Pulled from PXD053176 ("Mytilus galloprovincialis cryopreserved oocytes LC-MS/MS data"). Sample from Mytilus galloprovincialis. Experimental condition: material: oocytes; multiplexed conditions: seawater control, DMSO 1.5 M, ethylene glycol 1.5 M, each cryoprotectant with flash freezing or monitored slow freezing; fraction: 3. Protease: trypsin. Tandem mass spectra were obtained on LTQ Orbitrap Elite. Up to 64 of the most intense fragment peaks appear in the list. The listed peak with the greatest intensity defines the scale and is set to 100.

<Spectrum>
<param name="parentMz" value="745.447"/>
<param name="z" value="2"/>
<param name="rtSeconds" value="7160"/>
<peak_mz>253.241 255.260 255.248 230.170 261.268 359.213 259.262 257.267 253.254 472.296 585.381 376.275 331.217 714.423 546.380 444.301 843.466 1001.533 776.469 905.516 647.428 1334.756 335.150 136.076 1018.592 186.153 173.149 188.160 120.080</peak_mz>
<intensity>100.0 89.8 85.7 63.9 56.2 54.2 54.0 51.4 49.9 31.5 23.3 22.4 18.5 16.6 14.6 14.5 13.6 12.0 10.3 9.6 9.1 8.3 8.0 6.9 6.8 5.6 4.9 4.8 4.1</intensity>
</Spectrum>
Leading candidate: (+229.16)-EILEETGIK(+229.16)
Assignment confidence: near certain
Alternative assignments: none in contention
Mods: a TMT 6/10/11-plex tag on the N-terminus and a TMT 6/10/11-plex tag on K9; Calculated mass: 1488.8805 Da; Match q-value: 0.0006; Observed mass: 1488.879 Da
Assignments:
376.275	y1
546.380	y3
647.428	y4
776.469	y5
905.516	y6
1018.592	y7
359.213	b1
472.296	b2
585.381	b3
714.423	b4
843.466	b5
1001.533	b7
331.217	a1
444.301	a2
230.170	whole tag